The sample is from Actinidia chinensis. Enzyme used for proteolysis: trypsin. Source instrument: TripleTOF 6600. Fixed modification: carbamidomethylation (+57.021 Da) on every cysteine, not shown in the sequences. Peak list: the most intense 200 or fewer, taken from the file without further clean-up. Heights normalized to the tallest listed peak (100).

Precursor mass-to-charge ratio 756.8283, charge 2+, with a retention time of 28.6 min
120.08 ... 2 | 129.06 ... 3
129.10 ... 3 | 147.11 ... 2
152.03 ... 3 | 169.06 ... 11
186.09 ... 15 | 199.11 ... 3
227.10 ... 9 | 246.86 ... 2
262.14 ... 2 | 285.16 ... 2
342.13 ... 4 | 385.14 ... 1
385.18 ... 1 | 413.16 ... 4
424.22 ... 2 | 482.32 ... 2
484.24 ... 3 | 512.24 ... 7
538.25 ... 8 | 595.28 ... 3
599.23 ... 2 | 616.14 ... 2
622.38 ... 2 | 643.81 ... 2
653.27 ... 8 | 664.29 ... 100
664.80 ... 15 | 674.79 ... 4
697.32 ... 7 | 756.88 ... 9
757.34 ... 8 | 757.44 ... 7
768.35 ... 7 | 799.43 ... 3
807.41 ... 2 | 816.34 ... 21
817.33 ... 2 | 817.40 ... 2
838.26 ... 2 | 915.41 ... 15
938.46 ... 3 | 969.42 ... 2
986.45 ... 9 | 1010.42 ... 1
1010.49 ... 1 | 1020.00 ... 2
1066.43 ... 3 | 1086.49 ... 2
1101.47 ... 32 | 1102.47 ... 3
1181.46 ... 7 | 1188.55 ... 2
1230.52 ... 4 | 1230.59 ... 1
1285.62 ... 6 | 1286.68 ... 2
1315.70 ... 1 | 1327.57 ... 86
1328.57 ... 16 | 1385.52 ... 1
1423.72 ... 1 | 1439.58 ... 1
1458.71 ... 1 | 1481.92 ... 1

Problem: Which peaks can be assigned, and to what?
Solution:
- y1-H2O, 129.10
- b2-NH3, 169.06
- b2, 186.09
- int(PE-CO), 199.11
- int(PE), 227.10
- y2, 262.14
- int(PED), 342.13
- int(PEDA), 413.16
- int(PEDAV), 512.24
- y4, 538.25
- y5, 653.27
- y11 2+, 664.29
- b7, 697.32
- y6, 816.34
- y7, 915.41
- y8-NH3, 969.42
- y8, 986.45
- y9, 1101.47
- y9 13C, 1102.47
- y10, 1230.52
- y11, 1327.57
- y11 13C, 1328.57

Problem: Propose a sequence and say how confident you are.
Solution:
  GQPEDAVYDFEDK [99%]

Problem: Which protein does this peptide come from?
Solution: Serine hydroxymethyltransferase (CEY00_Acc00145, A0A2R6S042), residues 266 to 278 (not unique: other genes encoding it, 1).

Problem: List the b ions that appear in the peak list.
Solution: b2 and b7.

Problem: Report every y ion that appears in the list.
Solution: y2, y4, y5, y6, y7, y8, y9, y10 and y11.

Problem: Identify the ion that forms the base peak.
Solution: The peak at m/z 664.29 belongs to y11 2+, i.e. the last 11 residues (PEDAVYDFEDK), charge 2+.